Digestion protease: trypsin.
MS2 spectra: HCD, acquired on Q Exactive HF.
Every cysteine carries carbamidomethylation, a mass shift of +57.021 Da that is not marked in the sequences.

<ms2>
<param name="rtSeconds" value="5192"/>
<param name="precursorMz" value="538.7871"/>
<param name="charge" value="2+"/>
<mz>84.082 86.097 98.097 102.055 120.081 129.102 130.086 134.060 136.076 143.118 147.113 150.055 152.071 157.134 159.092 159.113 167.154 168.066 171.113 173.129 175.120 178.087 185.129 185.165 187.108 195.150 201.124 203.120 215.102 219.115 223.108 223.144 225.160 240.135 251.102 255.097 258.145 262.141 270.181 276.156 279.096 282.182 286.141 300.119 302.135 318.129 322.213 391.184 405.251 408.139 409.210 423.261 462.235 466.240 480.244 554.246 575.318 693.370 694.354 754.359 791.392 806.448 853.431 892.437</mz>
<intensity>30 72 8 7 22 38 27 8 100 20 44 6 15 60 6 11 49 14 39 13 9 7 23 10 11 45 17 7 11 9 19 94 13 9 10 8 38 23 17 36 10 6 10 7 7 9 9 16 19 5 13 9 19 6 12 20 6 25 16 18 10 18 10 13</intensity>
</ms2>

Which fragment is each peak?
147.11	y1
276.16	y2
462.24	y3
575.32	y4
791.39	y6
892.44	y7
185.13	b2
129.10	y1-H2O
130.09	y1-NH3
258.15	y2-H2O
157.13	a2
300.12	TSE-H2O internal
318.13	TSE internal
84.08	immonium K-NH3
86.10	immonium L/I
102.06	immonium E
159.09	immonium W

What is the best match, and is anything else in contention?
ALTSEIWEK, probability 0.99

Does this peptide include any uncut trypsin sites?
No site was missed.

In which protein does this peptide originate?
Coelomocyte uptake defective protein 15 (cup-15, Q09322, Caenorhabditis elegans), residues 120 to 128.